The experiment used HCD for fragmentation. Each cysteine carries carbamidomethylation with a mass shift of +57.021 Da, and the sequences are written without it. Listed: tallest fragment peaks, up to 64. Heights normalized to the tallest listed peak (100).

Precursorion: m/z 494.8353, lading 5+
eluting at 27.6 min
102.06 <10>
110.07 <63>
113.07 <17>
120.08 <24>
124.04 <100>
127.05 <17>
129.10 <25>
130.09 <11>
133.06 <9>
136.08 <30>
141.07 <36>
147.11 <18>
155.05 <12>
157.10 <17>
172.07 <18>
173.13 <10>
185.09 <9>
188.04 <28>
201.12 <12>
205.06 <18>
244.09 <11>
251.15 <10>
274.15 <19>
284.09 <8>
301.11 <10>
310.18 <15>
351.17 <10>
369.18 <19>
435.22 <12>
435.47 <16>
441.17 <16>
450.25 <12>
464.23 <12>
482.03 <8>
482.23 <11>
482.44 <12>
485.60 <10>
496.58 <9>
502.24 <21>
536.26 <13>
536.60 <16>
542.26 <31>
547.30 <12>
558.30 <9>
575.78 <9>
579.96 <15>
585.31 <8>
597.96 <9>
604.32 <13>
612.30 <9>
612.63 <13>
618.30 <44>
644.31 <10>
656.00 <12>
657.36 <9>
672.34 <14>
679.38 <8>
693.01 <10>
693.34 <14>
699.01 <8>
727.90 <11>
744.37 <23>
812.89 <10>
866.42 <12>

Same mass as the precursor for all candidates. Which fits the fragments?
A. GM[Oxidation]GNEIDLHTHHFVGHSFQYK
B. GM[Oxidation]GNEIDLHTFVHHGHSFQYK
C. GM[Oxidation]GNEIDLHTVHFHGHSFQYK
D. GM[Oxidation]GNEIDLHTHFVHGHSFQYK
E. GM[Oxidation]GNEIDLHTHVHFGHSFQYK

Candidate C.

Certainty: very strong
Annotated peaks: 147.11 y1+, 310.18 y2+, 585.31 y4+, 672.34 y5+, 866.42 y7+, 502.24 y8++, 575.78 y9++, 644.31 y10++, 744.37 y12++, 496.58 y12+++, 812.89 y13++, 542.26 y13+++, 579.96 y14+++, 618.30 y15+++, 656.00 y16+++, 699.01 y17+++, 205.06 b2+, 129.10 y1-H2O+, 130.09 y1-NH3+, 141.07 b2-CH4SO+, 441.17 b5-CH4SO+, 482.03 prec-CH4SO^5, 301.11 internal GNE, 102.06 Imm-E, 110.07 Imm-H, 120.08 Imm-F, 136.08 Imm-Y, 482.23 prec-CH4SO^5 iso1, 482.44 prec-CH4SO^5 iso2